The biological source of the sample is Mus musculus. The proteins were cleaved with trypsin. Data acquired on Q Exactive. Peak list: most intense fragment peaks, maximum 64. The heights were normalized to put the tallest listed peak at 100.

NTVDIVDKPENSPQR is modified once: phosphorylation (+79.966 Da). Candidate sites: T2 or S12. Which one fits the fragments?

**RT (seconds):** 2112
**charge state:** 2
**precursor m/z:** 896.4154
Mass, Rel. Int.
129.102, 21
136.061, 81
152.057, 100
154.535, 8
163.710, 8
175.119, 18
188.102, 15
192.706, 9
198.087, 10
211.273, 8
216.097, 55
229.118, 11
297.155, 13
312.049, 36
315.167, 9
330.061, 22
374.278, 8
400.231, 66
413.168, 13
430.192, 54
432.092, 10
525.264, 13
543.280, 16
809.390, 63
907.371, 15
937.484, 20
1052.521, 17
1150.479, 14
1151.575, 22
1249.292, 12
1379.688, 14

The modification sits at S12, so the peptide is NTVDIVDKPENS[+79.9663]PQR. Supporting ion data: b2 at 216.097, b4 at 430.192 and b5 at 543.280. Fit: S12, not T2.

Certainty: confident, 99%
Annotated peaks:
  175.119 y1
  400.231 y3
  907.371 y7
  1150.479 y9
  216.097 b2
  315.167 b3
  430.192 b4
  543.280 b5
  809.390 y7-H3PO4
  937.484 y8-H3PO4
  1052.521 y9-H3PO4
  1151.575 y10-H3PO4
  1379.688 y12-H3PO4
  198.087 b2-H2O
  297.155 b3-H2O
  413.168 b4-NH3
  525.264 b5-H2O
  188.102 a2
  229.118 int(DI)